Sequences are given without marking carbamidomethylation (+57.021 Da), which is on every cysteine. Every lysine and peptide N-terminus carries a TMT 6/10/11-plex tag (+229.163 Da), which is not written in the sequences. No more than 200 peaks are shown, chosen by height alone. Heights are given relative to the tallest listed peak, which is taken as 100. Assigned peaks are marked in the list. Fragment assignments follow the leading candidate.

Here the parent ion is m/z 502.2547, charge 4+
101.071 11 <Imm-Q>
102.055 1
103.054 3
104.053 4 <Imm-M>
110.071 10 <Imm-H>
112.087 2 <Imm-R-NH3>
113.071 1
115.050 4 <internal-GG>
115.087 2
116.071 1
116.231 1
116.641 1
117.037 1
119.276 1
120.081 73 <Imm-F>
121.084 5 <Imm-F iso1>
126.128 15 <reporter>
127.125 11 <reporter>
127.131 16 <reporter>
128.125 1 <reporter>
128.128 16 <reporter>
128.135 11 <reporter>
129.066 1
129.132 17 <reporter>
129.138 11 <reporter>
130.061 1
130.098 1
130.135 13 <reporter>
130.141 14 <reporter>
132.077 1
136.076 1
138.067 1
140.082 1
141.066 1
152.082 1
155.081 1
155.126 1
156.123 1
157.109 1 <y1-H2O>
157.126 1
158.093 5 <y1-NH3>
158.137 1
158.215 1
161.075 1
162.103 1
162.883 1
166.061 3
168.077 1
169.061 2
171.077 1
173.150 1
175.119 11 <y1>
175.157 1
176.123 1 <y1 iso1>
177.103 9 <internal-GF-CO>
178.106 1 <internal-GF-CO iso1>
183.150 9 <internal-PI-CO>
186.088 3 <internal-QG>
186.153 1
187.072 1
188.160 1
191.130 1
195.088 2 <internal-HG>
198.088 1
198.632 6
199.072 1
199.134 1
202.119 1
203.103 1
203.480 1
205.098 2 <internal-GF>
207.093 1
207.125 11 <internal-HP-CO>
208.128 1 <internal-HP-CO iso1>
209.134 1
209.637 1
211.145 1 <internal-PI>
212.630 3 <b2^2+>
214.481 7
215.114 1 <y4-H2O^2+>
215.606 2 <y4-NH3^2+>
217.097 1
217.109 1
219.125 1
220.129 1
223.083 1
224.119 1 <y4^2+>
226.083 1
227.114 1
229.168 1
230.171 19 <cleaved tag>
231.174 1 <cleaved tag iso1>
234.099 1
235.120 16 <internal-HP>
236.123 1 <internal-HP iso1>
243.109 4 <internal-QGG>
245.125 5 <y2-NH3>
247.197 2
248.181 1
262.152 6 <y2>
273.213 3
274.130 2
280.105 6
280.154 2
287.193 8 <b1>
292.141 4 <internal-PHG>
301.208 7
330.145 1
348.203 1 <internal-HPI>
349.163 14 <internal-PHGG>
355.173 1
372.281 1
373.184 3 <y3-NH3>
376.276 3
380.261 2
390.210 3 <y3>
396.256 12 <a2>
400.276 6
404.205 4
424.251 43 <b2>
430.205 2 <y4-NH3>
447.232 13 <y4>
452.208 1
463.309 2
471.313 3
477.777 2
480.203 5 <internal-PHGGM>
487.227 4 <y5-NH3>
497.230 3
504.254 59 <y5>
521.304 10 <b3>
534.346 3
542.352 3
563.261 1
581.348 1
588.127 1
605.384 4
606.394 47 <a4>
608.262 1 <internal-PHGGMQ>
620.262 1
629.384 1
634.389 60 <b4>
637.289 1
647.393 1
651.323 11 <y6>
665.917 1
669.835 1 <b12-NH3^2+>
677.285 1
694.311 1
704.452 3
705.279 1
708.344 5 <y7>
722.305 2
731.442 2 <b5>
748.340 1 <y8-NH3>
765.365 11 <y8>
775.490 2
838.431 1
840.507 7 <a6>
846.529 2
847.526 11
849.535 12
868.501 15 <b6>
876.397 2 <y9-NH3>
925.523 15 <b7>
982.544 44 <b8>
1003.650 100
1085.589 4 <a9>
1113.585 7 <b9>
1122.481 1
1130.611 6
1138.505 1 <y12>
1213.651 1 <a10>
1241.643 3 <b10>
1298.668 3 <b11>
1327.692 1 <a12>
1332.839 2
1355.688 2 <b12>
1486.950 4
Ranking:
  GHPIPHGGMQGGFGGQSR	99%
Mods: only the fixed ones; Precursor error: -0.3 ppm; Explained intensity: 74%; Bond coverage: 17 of 17; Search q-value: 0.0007; Taxon: Homo sapiens; Measured neutral mass: 2004.990 Da; Order not shown by the fragments: none

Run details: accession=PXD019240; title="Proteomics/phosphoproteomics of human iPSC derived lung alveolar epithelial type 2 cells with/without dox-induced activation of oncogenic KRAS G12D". organism=Homo sapiens. Sample details: strain: iPSC line with NKX2-1 GFP and SFTPC tdTomato reporters; material: iPSC-derived alveolar epithelial type 2 cells; genotype: doxycycline-inducible KRAS G12D in AAVS1; extract: whole proteome; tmt mix: doxycycline vs vehicle. The sample was digested using trypsin. Analysis was carried out on Q Exactive HF-X. Charge deconvolution was applied to those fragments whose charge was readable.